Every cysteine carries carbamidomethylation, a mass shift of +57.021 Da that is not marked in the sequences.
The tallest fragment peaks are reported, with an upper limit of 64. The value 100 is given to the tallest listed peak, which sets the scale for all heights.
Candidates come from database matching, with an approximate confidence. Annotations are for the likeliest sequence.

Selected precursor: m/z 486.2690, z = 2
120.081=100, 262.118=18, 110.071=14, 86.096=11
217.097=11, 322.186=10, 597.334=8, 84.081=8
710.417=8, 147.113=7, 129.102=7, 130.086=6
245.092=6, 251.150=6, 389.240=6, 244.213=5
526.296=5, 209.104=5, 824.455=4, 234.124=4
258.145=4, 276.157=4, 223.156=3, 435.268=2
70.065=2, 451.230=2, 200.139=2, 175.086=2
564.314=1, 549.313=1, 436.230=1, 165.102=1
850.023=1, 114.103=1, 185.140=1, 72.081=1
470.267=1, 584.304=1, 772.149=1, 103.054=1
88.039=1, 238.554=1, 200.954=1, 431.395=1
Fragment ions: immonium K-NH3 (84.081), immonium L/I (86.096), immonium H (110.071), immonium F (120.081), y1-H2O (129.102), y1-NH3 (130.086), y1 (147.113), int. AH (209.104), int. HI-CO (223.156), a2 (234.124), b2-NH3 (245.092), int. HI (251.150), y2-H2O (258.145), b2 (262.118), y2 (276.157), int. LAH (322.186), y3 (389.240), int. LAHI (435.268), int. NLAH (436.230), int. AHIE (451.230), y4 (526.296), y5 (597.334), y6 (710.417), y7 (824.455)
Best match: FNLAHIEK
Estimated confidence: 99%
Next best: none in contention
Mods: none
Cleavages seen: 7 of 7
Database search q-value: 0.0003
Source protein: Catalase (katA, P77872)
Position in protein: 402-409
Organism: Helicobacter pylori
Precursor neutral mass: 970.523 Da
Order taken from the database: none

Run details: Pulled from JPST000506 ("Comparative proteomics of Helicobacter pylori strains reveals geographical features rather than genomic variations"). Sample conditions: organism: Helicobacter pylori. Enzyme: trypsin.